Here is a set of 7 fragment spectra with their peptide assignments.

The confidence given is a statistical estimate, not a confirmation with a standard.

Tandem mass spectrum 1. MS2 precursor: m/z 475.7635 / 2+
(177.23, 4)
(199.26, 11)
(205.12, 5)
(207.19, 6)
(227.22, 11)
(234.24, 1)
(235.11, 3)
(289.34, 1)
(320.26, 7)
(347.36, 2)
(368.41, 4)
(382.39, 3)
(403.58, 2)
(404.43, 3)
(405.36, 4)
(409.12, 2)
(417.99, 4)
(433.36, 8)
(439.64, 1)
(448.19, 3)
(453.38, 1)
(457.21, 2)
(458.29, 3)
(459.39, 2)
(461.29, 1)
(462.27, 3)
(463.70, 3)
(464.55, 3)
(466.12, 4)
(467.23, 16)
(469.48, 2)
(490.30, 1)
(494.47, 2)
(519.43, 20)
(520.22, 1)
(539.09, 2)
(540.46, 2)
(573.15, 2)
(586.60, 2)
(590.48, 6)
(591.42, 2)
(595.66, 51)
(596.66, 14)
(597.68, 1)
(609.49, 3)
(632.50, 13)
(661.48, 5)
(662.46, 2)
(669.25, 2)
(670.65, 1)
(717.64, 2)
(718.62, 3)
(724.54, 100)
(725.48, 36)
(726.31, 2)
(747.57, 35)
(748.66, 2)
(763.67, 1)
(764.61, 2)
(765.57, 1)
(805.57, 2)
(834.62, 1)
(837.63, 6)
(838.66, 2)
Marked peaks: [(199.26, "a2"), (227.22, "b2"), (457.21, "b4"), (467.23, "precursor-H2O^2"), (609.49, "y5"), (724.54, "y6"), (725.48, "y6+i"), (837.63, "y7"), (838.66, "y7+i")]
Interpretation: LIDDFLSK
Confidence: 99%
Molecular formula: C44H71N9O14 | Precursor mass error: +0.4 ppm | Share of listed intensity explained: 41% | Protein match: Trafficking protein particle complex subunit (SELMODRAFT_152815, D8S611) | Residues: 58-65 | Protein's organism: Selaginella moellendorffii

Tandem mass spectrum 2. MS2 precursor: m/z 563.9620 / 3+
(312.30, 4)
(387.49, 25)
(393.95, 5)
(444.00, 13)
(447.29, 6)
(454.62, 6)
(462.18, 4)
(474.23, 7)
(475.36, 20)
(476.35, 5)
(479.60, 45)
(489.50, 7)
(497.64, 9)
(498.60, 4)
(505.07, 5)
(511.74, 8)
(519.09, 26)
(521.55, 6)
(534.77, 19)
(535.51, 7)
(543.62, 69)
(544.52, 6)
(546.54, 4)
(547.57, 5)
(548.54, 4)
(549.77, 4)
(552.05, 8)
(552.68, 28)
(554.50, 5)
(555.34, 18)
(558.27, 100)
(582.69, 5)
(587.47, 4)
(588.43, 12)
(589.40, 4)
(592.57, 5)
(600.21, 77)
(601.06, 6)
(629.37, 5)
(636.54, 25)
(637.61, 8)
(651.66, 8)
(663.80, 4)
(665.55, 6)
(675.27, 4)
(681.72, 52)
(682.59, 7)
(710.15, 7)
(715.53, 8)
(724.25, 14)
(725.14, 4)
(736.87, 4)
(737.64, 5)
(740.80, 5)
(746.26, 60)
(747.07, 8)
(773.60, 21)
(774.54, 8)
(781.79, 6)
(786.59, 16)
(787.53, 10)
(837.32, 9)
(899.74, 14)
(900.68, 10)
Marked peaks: [(387.49, "y6^2"), (444.00, "y7^2"), (474.23, "b4-H2O"), (479.60, "y8^2"), (497.64, "y12^3"), (543.62, "y9^2"), (558.27, "precursor-H2O^3"), (600.21, "y10^2"), (636.54, "y5"), (637.61, "y5+i"), (681.72, "y11^2"), (746.26, "y12^2"), (773.60, "y6"), (774.54, "y6+i")]
Interpretation: QAEYLQALHFNSLR
Confidence: 99%
Molecular formula: C76H116N22O22 | Precursor mass error: +0.4 ppm | Share of listed intensity explained: 57%

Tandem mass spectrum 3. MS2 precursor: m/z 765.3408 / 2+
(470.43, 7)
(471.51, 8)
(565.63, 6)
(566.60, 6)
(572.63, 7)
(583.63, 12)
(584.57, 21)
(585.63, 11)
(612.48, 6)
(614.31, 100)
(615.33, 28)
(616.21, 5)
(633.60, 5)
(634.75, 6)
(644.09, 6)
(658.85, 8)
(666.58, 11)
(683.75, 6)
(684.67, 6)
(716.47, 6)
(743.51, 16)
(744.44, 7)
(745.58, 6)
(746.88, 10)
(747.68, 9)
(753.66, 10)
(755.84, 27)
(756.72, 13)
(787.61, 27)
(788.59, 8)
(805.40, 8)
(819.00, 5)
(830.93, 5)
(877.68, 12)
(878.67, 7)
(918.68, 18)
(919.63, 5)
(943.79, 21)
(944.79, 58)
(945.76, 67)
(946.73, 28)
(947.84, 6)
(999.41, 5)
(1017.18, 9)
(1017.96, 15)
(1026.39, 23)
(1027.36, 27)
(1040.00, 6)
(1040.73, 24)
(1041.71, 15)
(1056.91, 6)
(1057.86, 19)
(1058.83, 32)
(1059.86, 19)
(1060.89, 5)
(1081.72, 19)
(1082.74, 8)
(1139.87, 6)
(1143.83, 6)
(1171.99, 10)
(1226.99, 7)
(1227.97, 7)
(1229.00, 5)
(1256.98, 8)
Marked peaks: [(584.57, "a5"), (612.48, "b5"), (743.51, "b6"), (744.44, "b6+i"), (787.61, "y6"), (788.59, "y6+i"), (918.68, "y7"), (919.63, "y7+i"), (1040.73, "b9"), (1041.71, "b9+i"), (1081.72, "y8"), (1082.74, "y8+i")]
Interpretation: DLGYYMPAEWER
Confidence: 90%
Molecular formula: C70H96N16O21S | Precursor mass error: +0.9 ppm | Share of listed intensity explained: 19% | Protein match: Agmatine deiminase (SELMODRAFT_108641, D8S534) | Residues: 6-17 | Protein's organism: Selaginella moellendorffii

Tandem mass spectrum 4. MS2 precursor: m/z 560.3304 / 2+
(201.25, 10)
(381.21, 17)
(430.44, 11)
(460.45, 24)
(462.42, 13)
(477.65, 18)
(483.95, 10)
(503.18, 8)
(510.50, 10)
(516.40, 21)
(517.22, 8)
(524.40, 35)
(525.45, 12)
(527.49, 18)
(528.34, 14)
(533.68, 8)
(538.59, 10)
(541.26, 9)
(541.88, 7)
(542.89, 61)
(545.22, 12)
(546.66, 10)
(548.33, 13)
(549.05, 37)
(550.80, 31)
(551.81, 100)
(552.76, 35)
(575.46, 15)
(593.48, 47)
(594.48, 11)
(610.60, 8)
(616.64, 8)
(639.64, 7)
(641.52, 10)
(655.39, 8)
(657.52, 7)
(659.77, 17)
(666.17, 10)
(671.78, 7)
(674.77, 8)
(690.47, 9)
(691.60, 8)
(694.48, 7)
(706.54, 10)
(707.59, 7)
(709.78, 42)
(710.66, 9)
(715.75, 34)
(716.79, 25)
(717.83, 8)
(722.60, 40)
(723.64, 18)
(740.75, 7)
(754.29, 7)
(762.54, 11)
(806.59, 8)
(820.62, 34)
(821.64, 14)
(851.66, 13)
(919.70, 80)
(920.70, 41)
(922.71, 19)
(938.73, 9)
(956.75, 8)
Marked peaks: [(201.25, "b2"), (430.44, "y4"), (460.45, "y8^2"), (527.49, "b5"), (551.81, "precursor-H2O^2"), (593.48, "y5"), (594.48, "y5+i"), (690.47, "b6"), (706.54, "y6"), (820.62, "y7"), (821.64, "y7+i"), (919.70, "y8"), (920.70, "y8+i")]
Interpretation: TVVNIYAIAR
Confidence: 99%
Molecular formula: C51H86N14O14 | Precursor mass error: +1.3 ppm | Share of listed intensity explained: 34%

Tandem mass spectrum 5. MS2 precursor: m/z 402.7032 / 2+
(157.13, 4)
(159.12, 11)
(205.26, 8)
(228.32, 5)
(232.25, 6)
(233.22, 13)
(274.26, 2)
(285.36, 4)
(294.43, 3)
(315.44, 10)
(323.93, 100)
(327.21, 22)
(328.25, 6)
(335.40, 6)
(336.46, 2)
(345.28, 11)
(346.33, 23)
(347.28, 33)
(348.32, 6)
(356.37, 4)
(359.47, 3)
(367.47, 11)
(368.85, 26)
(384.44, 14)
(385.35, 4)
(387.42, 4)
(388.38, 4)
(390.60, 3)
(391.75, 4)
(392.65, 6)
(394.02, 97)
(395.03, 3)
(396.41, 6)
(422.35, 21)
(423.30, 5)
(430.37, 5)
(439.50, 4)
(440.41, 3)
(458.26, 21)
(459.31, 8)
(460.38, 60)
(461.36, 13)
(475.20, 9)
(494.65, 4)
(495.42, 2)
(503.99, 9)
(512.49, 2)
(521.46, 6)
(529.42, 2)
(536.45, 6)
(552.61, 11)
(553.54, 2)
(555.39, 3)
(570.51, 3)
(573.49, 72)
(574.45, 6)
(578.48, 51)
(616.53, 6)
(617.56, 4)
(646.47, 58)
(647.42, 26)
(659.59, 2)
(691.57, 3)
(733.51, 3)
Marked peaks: [(232.25, "y2"), (323.93, "y5^2"), (327.21, "b3-H2O"), (345.28, "b3"), (347.28, "y3"), (367.47, "y6^2"), (394.02, "precursor-H2O^2"), (430.37, "a4"), (458.26, "b4"), (459.31, "b4+i"), (460.38, "y4"), (461.36, "y4+i"), (555.39, "b5-H2O"), (573.49, "b5"), (574.45, "b5+i"), (646.47, "y5"), (647.42, "y5+i"), (733.51, "y6")]
Interpretation: ASWLDGR
Confidence: 99%
Molecular formula: C35H53N11O11 | Precursor mass error: -0.9 ppm | Share of listed intensity explained: 62%

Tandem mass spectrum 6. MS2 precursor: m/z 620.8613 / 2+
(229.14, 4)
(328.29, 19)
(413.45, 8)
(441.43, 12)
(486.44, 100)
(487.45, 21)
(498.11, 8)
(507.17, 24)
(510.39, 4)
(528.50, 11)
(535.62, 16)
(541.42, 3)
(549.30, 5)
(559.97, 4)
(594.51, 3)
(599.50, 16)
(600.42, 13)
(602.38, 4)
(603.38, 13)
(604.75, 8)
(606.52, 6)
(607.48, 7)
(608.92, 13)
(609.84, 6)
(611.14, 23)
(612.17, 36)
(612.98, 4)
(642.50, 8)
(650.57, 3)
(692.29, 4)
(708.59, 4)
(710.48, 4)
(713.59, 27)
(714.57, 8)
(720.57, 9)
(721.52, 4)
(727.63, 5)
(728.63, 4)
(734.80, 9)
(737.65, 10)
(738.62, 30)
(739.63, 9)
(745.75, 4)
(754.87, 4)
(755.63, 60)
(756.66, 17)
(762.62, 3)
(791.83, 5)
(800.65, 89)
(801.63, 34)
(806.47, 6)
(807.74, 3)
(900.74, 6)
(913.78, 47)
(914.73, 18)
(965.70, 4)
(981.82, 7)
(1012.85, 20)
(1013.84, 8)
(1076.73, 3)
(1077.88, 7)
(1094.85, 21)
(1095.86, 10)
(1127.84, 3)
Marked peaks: [(328.29, "b3"), (413.45, "a4"), (441.43, "b4"), (486.44, "y4"), (487.45, "y4+i"), (498.11, "y9-H2O^2"), (507.17, "y9^2"), (510.39, "b5-H2O"), (528.50, "b5"), (599.50, "y5"), (612.17, "precursor-H2O^2"), (642.50, "b6"), (713.59, "y6"), (714.57, "y6+i"), (727.63, "a7"), (737.65, "b7-H2O"), (738.62, "b7-NH3"), (739.63, "b7-NH3+i"), (755.63, "b7"), (756.66, "b7+i"), (800.65, "y7"), (801.63, "y7+i"), (913.78, "y8"), (914.73, "y8+i"), (981.82, "b9"), (1012.85, "y9"), (1013.84, "y9+i"), (1076.73, "b10-H2O"), (1077.88, "b10-NH3"), (1094.85, "b10"), (1095.86, "b10+i"), (1127.84, "y10")]
Interpretation: LDVLSNLPEIK
Confidence: 99%
Molecular formula: C56H97N13O18 | Precursor mass error: +0.5 ppm | Share of listed intensity explained: 77% | Protein match: Adenylosuccinate synthetase, chloroplastic (PURA, D8RGZ6) | Residues: 394-404 | Protein's organism: Selaginella moellendorffii

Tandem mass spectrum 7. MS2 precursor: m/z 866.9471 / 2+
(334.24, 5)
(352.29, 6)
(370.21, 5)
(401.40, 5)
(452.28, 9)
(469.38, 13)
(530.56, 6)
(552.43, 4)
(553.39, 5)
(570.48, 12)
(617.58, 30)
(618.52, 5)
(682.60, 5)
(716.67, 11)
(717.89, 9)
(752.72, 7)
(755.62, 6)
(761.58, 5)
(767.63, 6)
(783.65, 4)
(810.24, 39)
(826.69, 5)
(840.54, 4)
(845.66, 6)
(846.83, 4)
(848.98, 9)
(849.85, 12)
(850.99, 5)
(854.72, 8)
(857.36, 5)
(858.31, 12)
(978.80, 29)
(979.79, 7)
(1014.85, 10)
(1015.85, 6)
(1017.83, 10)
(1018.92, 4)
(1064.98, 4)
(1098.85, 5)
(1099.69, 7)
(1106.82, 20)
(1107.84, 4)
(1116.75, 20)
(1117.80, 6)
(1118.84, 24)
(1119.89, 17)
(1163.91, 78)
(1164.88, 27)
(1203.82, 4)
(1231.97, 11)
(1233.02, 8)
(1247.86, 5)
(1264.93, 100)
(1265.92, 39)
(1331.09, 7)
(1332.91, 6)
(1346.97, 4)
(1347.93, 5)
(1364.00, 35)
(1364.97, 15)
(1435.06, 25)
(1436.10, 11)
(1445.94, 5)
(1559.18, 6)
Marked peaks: [(352.29, "b4-H2O"), (401.40, "y3"), (469.38, "b5"), (530.56, "y4"), (552.43, "b6-H2O"), (553.39, "b6-NH3"), (570.48, "b6"), (617.58, "y5"), (618.52, "y5+i"), (682.60, "y12^2"), (716.67, "y6"), (755.62, "b8"), (761.58, "y14^2"), (810.24, "y15^2"), (845.66, "y7-H2O"), (858.31, "precursor-H2O^2"), (978.80, "y8"), (979.79, "y8+i"), (1017.83, "b10"), (1018.92, "b10+i"), (1098.85, "b11-H2O"), (1099.69, "b11-NH3"), (1106.82, "y9"), (1107.84, "y9+i"), (1116.75, "b11"), (1117.80, "b11+i"), (1163.91, "y10"), (1164.88, "y10+i"), (1203.82, "b12"), (1247.86, "y11-NH3"), (1264.93, "y11"), (1265.92, "y11+i"), (1332.91, "b13"), (1346.97, "y12-NH3"), (1364.00, "y12"), (1364.97, "y12+i"), (1435.06, "y13"), (1436.10, "y13+i"), (1445.94, "b14")]
Interpretation: NPSAVTGQDFVSEILR
Confidence: 99%
Molecular formula: C75H121N21O26 | Precursor mass error: +0.3 ppm | Share of listed intensity explained: 77%

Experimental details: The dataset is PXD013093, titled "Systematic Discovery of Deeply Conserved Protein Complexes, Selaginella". The biological source of the sample is Selaginella moellendorffii. Proteins were subjected to digestion with trypsin. Recorded on Orbitrap Fusion Lumos. Fragment tolerance: 0.5 m/z.